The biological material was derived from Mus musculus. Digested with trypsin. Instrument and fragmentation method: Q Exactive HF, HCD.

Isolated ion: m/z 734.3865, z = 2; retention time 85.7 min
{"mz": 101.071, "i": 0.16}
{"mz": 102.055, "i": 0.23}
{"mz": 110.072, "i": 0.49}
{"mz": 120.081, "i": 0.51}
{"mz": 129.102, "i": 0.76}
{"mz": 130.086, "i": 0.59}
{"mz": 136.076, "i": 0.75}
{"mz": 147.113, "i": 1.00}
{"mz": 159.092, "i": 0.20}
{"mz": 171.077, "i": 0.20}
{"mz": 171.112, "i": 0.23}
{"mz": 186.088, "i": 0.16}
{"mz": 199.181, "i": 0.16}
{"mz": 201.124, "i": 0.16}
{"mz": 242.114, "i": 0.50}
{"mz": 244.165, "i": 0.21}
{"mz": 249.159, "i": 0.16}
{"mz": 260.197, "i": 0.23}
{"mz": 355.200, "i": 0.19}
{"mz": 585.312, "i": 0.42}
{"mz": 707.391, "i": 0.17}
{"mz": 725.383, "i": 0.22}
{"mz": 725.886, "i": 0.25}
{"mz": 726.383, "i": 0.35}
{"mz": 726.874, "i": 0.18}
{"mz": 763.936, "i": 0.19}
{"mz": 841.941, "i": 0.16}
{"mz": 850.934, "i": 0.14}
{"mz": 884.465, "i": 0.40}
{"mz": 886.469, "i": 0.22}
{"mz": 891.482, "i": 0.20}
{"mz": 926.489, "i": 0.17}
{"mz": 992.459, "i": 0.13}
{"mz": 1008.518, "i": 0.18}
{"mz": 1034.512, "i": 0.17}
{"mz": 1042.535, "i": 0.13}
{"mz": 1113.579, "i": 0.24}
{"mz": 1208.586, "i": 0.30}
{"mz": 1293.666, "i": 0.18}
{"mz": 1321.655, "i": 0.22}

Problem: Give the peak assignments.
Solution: 147.11 y1 | 129.10 y1-H2O | 130.09 y1-NH3 | 120.08 imm. F | 242.11 b3 | 726.38 prec-H2O^2 iso2 | 1208.59 b12 | 725.89 prec-H2O^2 iso1 | 1113.58 y10 | 260.20 y2 | 1321.66 b13 | 725.38 prec-H2O^2 | 171.08 b2 | 355.20 b4 | 1293.67 a13 | 1034.51 b10 | 201.12 internal SL | 1042.54 y9

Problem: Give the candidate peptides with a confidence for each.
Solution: [Acetyl]-AGAIASRMSFSSLK
Match confidence: 99%

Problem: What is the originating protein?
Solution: Merlin (Nf2, P46662), residues 2 to 15.

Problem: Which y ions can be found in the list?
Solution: y1, y2, y9 and y10.

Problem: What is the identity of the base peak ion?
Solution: That peak, m/z 147.113, is y1: the last residue (K), charge 1+.

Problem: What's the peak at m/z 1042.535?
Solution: mz=1042.535; ion=y9; description=the last 9 residues (SRMSFSSLK), charge 1+